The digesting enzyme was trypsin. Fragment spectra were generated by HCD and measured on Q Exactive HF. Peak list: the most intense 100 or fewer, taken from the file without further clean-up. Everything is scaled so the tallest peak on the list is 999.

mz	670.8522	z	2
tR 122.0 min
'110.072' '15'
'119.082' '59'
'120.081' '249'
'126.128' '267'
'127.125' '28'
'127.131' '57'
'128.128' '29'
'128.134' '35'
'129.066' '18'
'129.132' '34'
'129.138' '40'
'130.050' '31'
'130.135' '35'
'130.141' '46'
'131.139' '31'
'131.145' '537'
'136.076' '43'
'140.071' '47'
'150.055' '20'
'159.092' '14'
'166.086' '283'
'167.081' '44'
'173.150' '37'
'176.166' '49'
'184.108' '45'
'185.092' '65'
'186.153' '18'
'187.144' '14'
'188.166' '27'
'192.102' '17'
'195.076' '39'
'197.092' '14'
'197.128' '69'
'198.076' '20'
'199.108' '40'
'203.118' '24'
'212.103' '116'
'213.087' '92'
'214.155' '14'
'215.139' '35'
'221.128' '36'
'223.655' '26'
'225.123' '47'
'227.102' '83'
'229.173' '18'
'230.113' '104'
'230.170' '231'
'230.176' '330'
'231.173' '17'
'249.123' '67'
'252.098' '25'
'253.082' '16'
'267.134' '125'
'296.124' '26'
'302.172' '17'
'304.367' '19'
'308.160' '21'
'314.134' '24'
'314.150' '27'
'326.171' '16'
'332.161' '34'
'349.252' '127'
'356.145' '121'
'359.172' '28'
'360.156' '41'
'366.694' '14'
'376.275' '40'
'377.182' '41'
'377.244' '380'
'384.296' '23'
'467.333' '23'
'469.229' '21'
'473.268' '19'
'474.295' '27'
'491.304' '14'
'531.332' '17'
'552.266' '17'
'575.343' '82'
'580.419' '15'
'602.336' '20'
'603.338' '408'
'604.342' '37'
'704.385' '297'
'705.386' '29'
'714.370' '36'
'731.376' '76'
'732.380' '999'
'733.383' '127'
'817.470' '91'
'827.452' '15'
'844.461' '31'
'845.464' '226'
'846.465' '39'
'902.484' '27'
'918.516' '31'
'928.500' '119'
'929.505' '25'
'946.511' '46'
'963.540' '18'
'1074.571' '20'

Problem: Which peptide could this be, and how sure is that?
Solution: [+229.1629]-FPEELTQTF 99%

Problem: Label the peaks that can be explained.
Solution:
- 120.081: immonium F
- 126.128: reporter ion
- 127.125: reporter ion
- 127.131: reporter ion
- 128.128: reporter ion
- 128.134: reporter ion
- 129.132: reporter ion
- 129.138: reporter ion
- 130.135: reporter ion
- 130.141: reporter ion
- 131.139: reporter ion
- 131.145: reporter ion
- 166.086: y1
- 187.144: LT-CO internal
- 197.128: LT-H2O internal
- 199.108: PE-CO internal
- 212.103: TQ-H2O internal
- 215.139: LT internal
- 227.102: PE internal
- 230.113: TQ internal
- 230.170: cleaved tag
- 231.173: cleaved tag iso1
- 249.123: y2-H2O
- 267.134: y2
- 349.252: a1
- 356.145: PEE internal
- 377.182: y3-H2O
- 377.244: b1
- 469.229: PEEL internal
- 474.295: b2
- 575.343: a3
- 603.338: b3
- 604.342: b3 iso1
- 704.385: a4
- 705.386: a4 iso1
- 714.370: b4-H2O
- 732.380: b4
- 733.383: b4 iso1
- 817.470: a5
- 827.452: b5-H2O
- 845.464: b5
- 846.465: b5 iso1
- 918.516: a6
- 928.500: b6-H2O
- 929.505: b6-H2O iso1
- 946.511: b6
- 1074.571: b7

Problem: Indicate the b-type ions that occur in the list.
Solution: b1, b2, b3, b4, b5, b6 and b7.

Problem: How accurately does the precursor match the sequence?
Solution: The m/z should be 670.8504 in theory, so the error is +2.7 ppm.

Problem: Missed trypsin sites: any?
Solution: No.

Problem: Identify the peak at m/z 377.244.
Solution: The identity of the m/z 377.244 peak is b1: the first residue (F), charge 1+.